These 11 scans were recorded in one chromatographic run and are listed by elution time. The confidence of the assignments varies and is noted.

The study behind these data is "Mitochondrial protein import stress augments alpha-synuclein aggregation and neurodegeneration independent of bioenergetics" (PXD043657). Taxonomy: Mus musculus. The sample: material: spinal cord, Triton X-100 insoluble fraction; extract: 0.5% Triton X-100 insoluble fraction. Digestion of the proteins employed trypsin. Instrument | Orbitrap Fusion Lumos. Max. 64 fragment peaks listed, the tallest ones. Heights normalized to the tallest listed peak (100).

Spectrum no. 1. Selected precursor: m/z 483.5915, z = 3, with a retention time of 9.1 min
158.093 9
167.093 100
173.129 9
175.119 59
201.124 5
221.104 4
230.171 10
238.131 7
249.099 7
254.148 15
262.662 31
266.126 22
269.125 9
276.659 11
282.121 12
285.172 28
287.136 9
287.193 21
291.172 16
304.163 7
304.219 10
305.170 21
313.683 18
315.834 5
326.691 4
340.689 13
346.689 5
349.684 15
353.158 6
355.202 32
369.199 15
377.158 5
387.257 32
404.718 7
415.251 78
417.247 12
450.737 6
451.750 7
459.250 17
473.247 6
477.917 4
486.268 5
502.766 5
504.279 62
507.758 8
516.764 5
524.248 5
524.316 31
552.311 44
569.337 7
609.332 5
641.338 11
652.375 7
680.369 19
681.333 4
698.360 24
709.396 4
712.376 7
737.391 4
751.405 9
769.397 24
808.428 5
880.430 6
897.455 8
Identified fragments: [(175.119, "y1 +R"), (304.163, "y2 +E"), (417.247, "y3 +L"), (504.279, "y4 +S"), (698.360, "y5 +H(+57.02)"), (349.684, "y5^2"), (769.397, "y6 +A"), (897.455, "y7 +Q"), (287.193, "b1 +(+229.16)-G"), (415.251, "b2 +Q"), (552.311, "b3 +H"), (276.659, "b3^2"), (680.369, "b4 +Q"), (340.689, "b4^2"), (751.405, "b5 +A"), (473.247, "b6^2 +H(+57.02)"), (516.764, "b7^2 +S"), (158.093, "y1-NH3"), (287.136, "y2-NH3"), (486.268, "y4-H2O"), (681.333, "y5-NH3"), (880.430, "y7-NH3"), (507.758, "b7-H2O^2"), (387.257, "a2"), (524.316, "a3"), (652.375, "a4"), (477.917, "p-NH3^3"), (173.129, "internal SL-CO"), (201.124, "internal SL"), (238.131, "internal QH-CO"), (266.126, "internal QH"), (282.121, "internal H(+57.02)S"), (353.158, "internal AH(+57.02)S"), (524.248, "internal H(+57.02)SLE"), (230.171, "intact tag")]
Best hit: (+229.16)-GQHQAH(+57.02)SLER
Certainty: moderate

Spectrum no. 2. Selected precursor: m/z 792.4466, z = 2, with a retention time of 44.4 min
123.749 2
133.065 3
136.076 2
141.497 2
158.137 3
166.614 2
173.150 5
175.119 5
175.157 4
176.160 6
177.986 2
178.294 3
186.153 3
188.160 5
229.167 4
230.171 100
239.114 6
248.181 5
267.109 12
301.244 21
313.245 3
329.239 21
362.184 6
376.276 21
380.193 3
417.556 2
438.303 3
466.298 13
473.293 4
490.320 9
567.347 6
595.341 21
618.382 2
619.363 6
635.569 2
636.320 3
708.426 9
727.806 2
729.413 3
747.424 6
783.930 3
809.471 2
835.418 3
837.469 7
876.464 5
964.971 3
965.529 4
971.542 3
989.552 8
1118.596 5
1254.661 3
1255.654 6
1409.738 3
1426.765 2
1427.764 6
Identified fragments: [(376.276, "y1 +K(+229.16)"), (490.320, "y2 +N"), (619.363, "y3 +Q(+0.98)"), (747.424, "y4 +Q"), (876.464, "y5 +E"), (989.552, "y6 +L"), (1118.596, "y7 +E"), (1255.654, "y8 +H"), (329.239, "b1 +(+229.16)-V"), (466.298, "b2 +H"), (595.341, "b3 +E"), (708.426, "b4 +L"), (837.469, "b5 +E"), (965.529, "b6 +Q"), (473.293, "y2-NH3"), (729.413, "y4-H2O"), (971.542, "y6-H2O"), (301.244, "a1"), (438.303, "a2"), (567.347, "a3"), (809.471, "a5"), (783.930, "p-NH3^2"), (239.114, "internal HE-CO"), (267.109, "internal HE"), (362.184, "internal HEL-H2O"), (380.193, "internal HEL"), (230.171, "intact tag")]
Best hit: (+229.16)-VHELEQQ(+0.98)NK(+229.16)
Certainty: high
Calculated mass: 1582.8721 Da | Intensity explained: 78% | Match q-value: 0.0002 | Taxon: Mus musculus | Order not shown by the fragments: none

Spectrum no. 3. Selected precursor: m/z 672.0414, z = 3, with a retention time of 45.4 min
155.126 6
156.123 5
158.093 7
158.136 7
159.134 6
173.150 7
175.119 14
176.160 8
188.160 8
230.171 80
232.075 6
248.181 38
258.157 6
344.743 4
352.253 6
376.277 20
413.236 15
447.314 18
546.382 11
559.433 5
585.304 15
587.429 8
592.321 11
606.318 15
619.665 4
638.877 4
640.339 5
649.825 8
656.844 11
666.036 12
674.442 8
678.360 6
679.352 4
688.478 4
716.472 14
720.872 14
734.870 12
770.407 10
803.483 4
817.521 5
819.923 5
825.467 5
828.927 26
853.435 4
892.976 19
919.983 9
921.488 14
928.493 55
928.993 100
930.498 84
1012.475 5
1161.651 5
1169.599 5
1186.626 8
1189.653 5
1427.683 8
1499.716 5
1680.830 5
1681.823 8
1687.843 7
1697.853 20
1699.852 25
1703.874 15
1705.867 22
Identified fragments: [(376.277, "y1 +K(+229.16)"), (447.314, "y2 +A"), (546.382, "y3 +V"), (674.442, "y4 +Q"), (825.467, "y5 +E(+21.98)"), (413.236, "y5^2"), (1169.599, "y9"), (585.304, "y9^2"), (649.825, "y10^2 +E"), (1427.683, "y11 +E"), (587.429, "b1 +(+229.16)-K(+229.16)"), (716.472, "b2 +E"), (1189.653, "b7"), (734.870, "b9^2 +E(+21.98)Q"), (819.923, "b11^2 +VA"), (559.433, "a1"), (688.478, "a2"), (817.521, "a3"), (1161.651, "a7"), (666.036, "p-H2O^3"), (230.171, "intact tag")]
Best hit: (+229.16)-K(+229.16)EESAGEEQVAK(+229.16) plus a sodium ion in place of a proton (+21.982 Da), site not determined
Certainty: high
Taxon: Mus musculus

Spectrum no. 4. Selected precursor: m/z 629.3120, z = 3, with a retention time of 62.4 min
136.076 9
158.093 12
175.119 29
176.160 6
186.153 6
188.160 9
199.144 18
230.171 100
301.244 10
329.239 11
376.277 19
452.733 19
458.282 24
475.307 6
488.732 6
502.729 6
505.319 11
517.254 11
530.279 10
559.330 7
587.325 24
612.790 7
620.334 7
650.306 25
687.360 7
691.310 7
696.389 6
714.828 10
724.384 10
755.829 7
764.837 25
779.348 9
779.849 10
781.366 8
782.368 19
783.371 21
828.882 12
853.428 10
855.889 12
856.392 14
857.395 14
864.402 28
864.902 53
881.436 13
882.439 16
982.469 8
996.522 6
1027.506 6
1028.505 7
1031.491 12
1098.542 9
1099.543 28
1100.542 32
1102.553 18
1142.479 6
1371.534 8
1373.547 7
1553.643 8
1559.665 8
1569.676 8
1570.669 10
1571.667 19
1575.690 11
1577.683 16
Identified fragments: [(376.277, "y1 +K(+229.16)"), (505.319, "y2 +E"), (452.733, "y5^2 +TFE(+21.98)"), (517.254, "y6^2 +E"), (650.306, "y8^2 +HE"), (714.828, "y9^2 +E"), (779.348, "y10^2 +E"), (329.239, "b1 +(+229.16)-V"), (458.282, "b2 +E"), (587.325, "b3 +E"), (724.384, "b4 +H"), (853.428, "b5 +E"), (982.469, "b6 +E"), (691.310, "b9^2 +TFE(+21.98)"), (755.829, "b10^2 +E"), (301.244, "a1"), (559.330, "a3"), (696.389, "a4"), (230.171, "intact tag"), (779.849, "y10^2 M+1")]
Best hit: (+229.16)-VEEHEETFEEK(+229.16), carrying a sodium ion in place of a proton (+21.982 Da) at an undetermined site
Certainty: high
Taxon: Mus musculus

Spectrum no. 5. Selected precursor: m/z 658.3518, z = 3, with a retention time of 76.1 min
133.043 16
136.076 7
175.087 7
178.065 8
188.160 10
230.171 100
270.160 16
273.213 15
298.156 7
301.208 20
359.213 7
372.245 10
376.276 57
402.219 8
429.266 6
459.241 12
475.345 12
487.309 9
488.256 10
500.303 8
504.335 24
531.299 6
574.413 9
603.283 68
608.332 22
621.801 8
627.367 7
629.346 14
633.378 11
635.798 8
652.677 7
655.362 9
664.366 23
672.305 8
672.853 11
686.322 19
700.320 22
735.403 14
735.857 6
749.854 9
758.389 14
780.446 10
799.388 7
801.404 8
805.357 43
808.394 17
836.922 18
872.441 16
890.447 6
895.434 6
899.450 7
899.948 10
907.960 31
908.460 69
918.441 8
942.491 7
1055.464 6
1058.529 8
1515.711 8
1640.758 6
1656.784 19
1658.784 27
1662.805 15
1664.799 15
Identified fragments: [(376.276, "y1 +K(+229.16)"), (475.345, "y2 +V"), (574.413, "y3 +V"), (608.332, "y8^2"), (672.853, "y9^2 +E"), (801.404, "y12^2 +GAE"), (836.922, "y13^2 +A"), (301.208, "b1 +(+229.16)-A"), (372.245, "b2 +A"), (429.266, "b3 +G"), (500.303, "b4 +A"), (629.346, "b5 +E"), (758.389, "b6 +E"), (273.213, "a1"), (652.677, "p-NH3^3"), (136.076, "Imm-Y"), (230.171, "intact tag")]
Best hit: (+229.16)-AAGAEEYAQQEVVK(+229.16) + a sodium ion in place of a proton (+21.982 Da) (site open)
Certainty: high
Taxon: Mus musculus

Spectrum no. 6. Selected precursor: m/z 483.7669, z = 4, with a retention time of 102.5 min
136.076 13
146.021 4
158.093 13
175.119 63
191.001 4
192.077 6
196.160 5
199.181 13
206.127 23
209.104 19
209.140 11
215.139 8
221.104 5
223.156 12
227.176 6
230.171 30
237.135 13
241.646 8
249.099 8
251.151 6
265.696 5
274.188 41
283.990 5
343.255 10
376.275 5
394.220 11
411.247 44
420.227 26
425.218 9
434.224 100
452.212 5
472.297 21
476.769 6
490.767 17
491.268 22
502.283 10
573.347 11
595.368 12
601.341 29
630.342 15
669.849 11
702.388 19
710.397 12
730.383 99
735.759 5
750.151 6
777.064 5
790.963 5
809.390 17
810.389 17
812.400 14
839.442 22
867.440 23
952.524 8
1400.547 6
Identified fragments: [(175.119, "y1 +R"), (274.188, "y2 +V"), (411.247, "y3 +H"), (206.127, "y3^2"), (241.646, "y4^2 +A"), (595.368, "y5 +I"), (710.397, "y6 +D"), (839.442, "y7 +E"), (420.227, "y7^2"), (952.524, "y8 +L"), (476.769, "y8^2"), (343.255, "b1 +(+229.16)-L"), (472.297, "b2 +E"), (601.341, "b3 +Q(+0.98)"), (730.383, "b4 +E"), (867.440, "b5 +H"), (434.224, "b5^2"), (490.767, "b6^2 +L"), (158.093, "y1-NH3"), (394.220, "y3-NH3"), (425.218, "b5-H2O^2"), (573.347, "a3"), (702.388, "a4"), (199.181, "internal LL-CO"), (209.104, "internal AH"), (209.140, "internal HV-CO"), (223.156, "internal HL-CO"), (227.176, "internal LL"), (237.135, "internal HV"), (251.151, "internal HL"), (230.171, "intact tag")]
Best hit: (+229.16)-LEQ(+0.98)EHLLEDIAHVR
Certainty: very high
Calculated mass: 1931.0315 Da | Intensity explained: 78% | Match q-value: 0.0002 | Taxon: Mus musculus | Order not shown by the fragments: none

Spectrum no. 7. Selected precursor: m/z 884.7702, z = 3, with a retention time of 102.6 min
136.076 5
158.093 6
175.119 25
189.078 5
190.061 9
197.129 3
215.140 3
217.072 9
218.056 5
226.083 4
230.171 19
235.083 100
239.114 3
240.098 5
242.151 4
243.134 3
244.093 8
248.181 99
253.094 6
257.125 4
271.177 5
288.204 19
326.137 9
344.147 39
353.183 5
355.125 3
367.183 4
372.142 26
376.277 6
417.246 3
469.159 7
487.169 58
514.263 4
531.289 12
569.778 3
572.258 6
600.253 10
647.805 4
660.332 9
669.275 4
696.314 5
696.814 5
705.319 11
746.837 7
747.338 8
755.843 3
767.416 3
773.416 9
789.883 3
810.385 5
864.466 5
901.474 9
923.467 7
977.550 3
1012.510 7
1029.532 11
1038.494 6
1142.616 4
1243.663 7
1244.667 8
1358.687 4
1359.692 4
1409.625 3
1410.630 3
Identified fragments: [(175.119, "y1 +R"), (288.204, "y2 +L"), (417.246, "y3 +E"), (531.289, "y4 +N"), (660.332, "y5 +E"), (773.416, "y6 +L"), (901.474, "y7 +Q"), (1029.532, "y8 +Q"), (1142.616, "y9 +I"), (1243.663, "y10 +T"), (1358.687, "y11 +D"), (367.183, "b4^2"), (647.805, "b9^2"), (1409.625, "b10 +D"), (705.319, "b10^2"), (755.843, "b11^2 +T"), (158.093, "y1-NH3"), (271.177, "y2-NH3"), (514.263, "y4-NH3"), (1012.510, "y8-NH3"), (696.314, "b10-H2O^2"), (746.837, "b11-H2O^2"), (136.076, "Imm-Y"), (230.171, "intact tag"), (696.814, "b10-H2O^2 M+1"), (747.338, "b11-H2O^2 M+1"), (1244.667, "y10 M+1"), (1359.692, "y11 M+1"), (1410.630, "b10 M+1")]
Best hit: (+229.16)-HNHDLSSYQ(-17.03)DTIQQLENELR
Certainty: moderate
Close rivals: (+229.16)-HN(-17.03)HDLSSYQDTIQQLENELR - very low

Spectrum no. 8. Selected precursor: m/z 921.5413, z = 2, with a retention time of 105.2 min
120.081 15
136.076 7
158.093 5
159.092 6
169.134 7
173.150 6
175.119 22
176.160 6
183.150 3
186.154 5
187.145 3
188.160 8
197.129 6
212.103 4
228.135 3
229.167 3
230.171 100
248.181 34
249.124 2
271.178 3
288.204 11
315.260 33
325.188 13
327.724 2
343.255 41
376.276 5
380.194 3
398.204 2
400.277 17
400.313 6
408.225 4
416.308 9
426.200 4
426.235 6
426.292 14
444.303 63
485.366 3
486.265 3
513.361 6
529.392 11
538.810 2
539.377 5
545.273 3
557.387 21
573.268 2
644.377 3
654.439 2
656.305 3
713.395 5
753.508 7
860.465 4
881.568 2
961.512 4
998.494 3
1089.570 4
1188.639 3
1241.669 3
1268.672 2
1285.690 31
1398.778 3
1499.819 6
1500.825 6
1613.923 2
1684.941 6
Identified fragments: [(175.119, "y1 +R"), (288.204, "y2 +I"), (713.395, "y6"), (860.465, "y7 +F"), (961.512, "y8 +T"), (1089.570, "y9 +Q"), (1188.639, "y10 +V"), (1285.690, "y11 +P"), (1398.778, "y12 +I"), (1499.819, "y13 +T"), (343.255, "b1 +(+229.16)-I"), (444.303, "b2 +T"), (557.387, "b3 +I"), (654.439, "b4 +P"), (753.508, "b5 +V"), (881.568, "b6 +Q"), (158.093, "y1-NH3"), (271.178, "y2-NH3"), (1268.672, "y11-NH3"), (426.292, "b2-H2O"), (539.377, "b3-H2O"), (315.260, "a1"), (416.308, "a2"), (529.392, "a3"), (169.134, "internal PV-CO"), (197.129, "internal PV"), (228.135, "internal VQ"), (249.124, "internal TF"), (325.188, "internal PVQ"), (426.200, "internal SN(-17.03)LQ"), (426.235, "internal PVQT"), (120.081, "Imm-F"), (230.171, "intact tag"), (1500.825, "y13 M+1")]
Best hit: (+229.16)-ITIPVQTFSN(-17.03)LQIR
Certainty: very low
Close rivals: (+229.16)-ITIPVQTFSNLQ(-17.03)IR - very low

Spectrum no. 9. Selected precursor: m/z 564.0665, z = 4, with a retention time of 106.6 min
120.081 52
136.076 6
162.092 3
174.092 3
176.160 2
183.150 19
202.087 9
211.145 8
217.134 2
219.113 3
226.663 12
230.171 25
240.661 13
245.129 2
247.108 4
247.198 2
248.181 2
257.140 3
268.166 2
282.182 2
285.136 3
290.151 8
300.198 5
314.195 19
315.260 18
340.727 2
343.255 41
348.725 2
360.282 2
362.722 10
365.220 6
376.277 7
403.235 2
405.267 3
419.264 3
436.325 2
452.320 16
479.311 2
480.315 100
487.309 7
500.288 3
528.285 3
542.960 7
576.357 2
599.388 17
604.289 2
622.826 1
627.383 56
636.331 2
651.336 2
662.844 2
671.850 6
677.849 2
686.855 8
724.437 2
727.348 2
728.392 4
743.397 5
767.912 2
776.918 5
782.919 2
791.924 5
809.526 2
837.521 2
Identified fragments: [(376.277, "y1 +K(+229.16)"), (622.826, "y9^2"), (343.255, "b1 +(+229.16)-I"), (480.315, "b2 +H"), (240.661, "b2^2"), (627.383, "b3 +F"), (314.195, "b3^2"), (724.437, "b4 +P"), (362.722, "b4^2"), (837.521, "b5 +L"), (419.264, "b5^2"), (315.260, "a1"), (452.320, "a2"), (599.388, "a3"), (809.526, "a5"), (183.150, "internal PL-CO"), (211.145, "internal PL"), (217.134, "internal FP-CO"), (245.129, "internal FP"), (257.140, "internal HF-CO"), (268.166, "internal APV"), (282.182, "internal PLA"), (285.136, "internal HF"), (120.081, "Imm-F"), (136.076, "Imm-Y"), (230.171, "intact tag")]
Best hit: (+229.16)-IHFPLATYAPVISAEK(+229.16), carrying a calcium ion in place of two protons (+37.947 Da) at an undetermined site
Certainty: low

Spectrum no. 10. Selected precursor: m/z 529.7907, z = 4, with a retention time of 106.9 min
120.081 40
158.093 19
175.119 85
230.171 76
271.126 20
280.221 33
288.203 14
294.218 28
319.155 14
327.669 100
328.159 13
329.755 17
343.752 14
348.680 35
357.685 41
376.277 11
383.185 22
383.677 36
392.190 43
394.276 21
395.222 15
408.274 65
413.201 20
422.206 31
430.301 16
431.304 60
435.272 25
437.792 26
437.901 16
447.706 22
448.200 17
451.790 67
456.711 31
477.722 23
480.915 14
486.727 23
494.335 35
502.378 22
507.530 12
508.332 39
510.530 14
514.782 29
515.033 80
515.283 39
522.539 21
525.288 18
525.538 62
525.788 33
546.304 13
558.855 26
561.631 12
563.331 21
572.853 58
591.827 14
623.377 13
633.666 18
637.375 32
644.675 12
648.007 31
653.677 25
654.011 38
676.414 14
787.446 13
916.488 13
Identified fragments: [(175.119, "y1 +R"), (288.203, "y2 +L"), (435.272, "y3 +F"), (563.331, "y4 +Q"), (676.414, "y5 +I"), (422.206, "y6^2 +E(+37.95)"), (486.727, "y7^2 +E"), (383.185, "y12^4"), (294.218, "b1^2 +(+229.16)-K(+229.16)"), (343.752, "b2^2 +V"), (408.274, "b3^2 +E"), (451.790, "b4^2 +S"), (508.332, "b5^2 +L"), (572.853, "b6^2 +E"), (637.375, "b7^2 +E"), (158.093, "y1-NH3"), (546.304, "y4-NH3"), (413.201, "y6-H2O^2"), (477.722, "y7-H2O^2"), (525.288, "p-H2O^4"), (525.538, "p-NH3^4"), (120.081, "Imm-F"), (230.171, "intact tag"), (525.788, "p-NH3^4 M+1")]
Best hit: (+229.16)-K(+229.16)VESLEEEIQFLR + a calcium ion in place of two protons (+37.947 Da) (site open)
Certainty: high
Taxon: Mus musculus

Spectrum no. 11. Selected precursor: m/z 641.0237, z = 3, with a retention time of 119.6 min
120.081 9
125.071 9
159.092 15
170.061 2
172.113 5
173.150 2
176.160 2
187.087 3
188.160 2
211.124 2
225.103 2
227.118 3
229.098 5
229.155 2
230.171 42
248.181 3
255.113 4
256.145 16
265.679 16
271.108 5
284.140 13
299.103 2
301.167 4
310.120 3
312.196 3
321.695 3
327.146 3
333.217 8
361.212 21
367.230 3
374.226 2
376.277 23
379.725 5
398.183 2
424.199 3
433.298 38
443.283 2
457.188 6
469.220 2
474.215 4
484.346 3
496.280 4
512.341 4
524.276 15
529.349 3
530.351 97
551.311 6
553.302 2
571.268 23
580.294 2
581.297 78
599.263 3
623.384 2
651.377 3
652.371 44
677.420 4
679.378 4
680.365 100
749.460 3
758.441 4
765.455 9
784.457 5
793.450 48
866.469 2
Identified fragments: [(376.277, "y1 +K(+229.16)"), (433.298, "y2 +G"), (530.351, "y3 +P"), (265.679, "y3^2"), (677.420, "y4 +F"), (361.212, "b1 +(+229.16)-M"), (524.276, "b2 +Y"), (581.297, "b3 +G"), (680.365, "b4 +V"), (793.450, "b5 +L"), (512.341, "y3-H2O"), (333.217, "a1"), (496.280, "a2"), (553.302, "a3"), (652.371, "a4"), (765.455, "a5"), (256.145, "internal PW-CO"), (284.140, "internal PW"), (599.263, "internal PWN(-17.03)AF"), (120.081, "Imm-F"), (159.092, "Imm-W"), (230.171, "intact tag")]
Best hit: (+229.16)-MYGVLPWN(-17.03)AFPGK(+229.16)
Certainty: moderate